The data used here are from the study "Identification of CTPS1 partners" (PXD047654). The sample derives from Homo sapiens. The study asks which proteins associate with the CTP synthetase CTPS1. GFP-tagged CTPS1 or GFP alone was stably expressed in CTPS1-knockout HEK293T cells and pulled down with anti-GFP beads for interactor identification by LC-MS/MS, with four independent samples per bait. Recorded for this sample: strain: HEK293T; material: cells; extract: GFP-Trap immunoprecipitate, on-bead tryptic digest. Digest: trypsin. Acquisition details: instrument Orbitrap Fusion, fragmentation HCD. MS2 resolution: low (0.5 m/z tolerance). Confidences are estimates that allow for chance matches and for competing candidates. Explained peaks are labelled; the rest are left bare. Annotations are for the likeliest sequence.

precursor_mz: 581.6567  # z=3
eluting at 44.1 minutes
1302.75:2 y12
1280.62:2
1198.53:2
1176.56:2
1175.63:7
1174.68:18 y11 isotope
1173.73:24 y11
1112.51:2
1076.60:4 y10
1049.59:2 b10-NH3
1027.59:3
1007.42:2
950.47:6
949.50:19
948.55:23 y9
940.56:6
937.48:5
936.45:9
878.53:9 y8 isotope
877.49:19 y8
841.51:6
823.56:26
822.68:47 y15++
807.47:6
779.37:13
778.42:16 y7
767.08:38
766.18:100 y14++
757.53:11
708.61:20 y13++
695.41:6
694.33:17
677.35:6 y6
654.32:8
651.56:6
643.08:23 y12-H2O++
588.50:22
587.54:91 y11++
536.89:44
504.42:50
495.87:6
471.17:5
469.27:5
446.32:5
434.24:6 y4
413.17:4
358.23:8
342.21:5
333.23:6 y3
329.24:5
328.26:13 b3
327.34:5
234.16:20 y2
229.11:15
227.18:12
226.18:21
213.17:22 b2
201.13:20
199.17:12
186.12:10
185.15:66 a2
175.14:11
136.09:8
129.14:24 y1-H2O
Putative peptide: VLDLEPKAVTDQTVSK
How sure: firm
Monoisotopic mass: 1741.9462 Da
Error: +1.2 ppm
Explained intensity: 54%
Bond coverage: 13 of 15
Protein match: Coilin (COIL, P38432)
Order taken from the database: D11-Q12, S15-K16